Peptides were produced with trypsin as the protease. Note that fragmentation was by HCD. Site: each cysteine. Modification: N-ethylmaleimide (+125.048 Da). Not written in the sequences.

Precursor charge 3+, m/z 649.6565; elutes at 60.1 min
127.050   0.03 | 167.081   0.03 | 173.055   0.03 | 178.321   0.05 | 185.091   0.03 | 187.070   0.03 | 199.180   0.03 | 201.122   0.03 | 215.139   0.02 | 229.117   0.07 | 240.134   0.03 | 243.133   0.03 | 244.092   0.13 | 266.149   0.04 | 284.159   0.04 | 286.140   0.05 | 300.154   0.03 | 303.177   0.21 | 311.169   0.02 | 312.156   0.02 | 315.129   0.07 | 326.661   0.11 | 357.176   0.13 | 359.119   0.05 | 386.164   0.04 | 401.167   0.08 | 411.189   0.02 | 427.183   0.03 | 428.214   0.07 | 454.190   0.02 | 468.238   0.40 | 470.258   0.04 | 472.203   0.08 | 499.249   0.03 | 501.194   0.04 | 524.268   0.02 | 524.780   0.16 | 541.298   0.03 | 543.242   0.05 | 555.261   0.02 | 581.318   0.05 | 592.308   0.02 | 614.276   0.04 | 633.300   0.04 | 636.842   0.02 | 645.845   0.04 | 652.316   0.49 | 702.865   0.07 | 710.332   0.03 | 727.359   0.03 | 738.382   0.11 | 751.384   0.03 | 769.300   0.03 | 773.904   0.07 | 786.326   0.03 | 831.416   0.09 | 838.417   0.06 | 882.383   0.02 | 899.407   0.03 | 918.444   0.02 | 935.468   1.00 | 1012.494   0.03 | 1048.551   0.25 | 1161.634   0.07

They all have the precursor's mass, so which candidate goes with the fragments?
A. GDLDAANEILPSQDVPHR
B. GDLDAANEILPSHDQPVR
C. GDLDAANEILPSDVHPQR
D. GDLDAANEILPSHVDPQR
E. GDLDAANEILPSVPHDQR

The peptide is GDLDAANEILPSVPHDQR (E).

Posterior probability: 0.99
Annotation: 303.177 (y2); 555.261 (y4); 652.316 (y5); 326.661 (y5²⁺); 751.384 (y6); 838.417 (y7); 935.468 (y8); 468.238 (y8²⁺); 1048.551 (y9); 524.780 (y9²⁺); 1161.634 (y10); 581.318 (y10²⁺); 645.845 (y11²⁺); 702.865 (y12²⁺); 738.382 (y13²⁺); 773.904 (y14²⁺); 831.416 (y15²⁺); 592.308 (y16³⁺); 173.055 (b2); 286.140 (b3); 401.167 (b4); 472.203 (b5); 543.242 (b6); 786.326 (b8); 899.407 (b9); 1012.494 (b10); 918.444 (y8-NH3); 636.842 (y11-H2O²⁺); 454.190 (b5-H2O); 769.300 (b8-NH3); 882.383 (b9-NH3); 167.081 (int PS-H2O); 185.091 (int PS); 187.070 (int DA); 201.122 (int DL-CO); 215.139 (int EI-CO); 229.117 (int DL); 243.133 (int EI); 244.092 (int NE); 266.149 (int PSV-H2O); 284.159 (int PSV); 300.154 (int LDA); 315.129 (int ANE); 357.176 (int NEI); 386.164 (int AANE); 428.214 (int ANEI); 470.258 (int NEIL); 633.300 (int PSVPHD)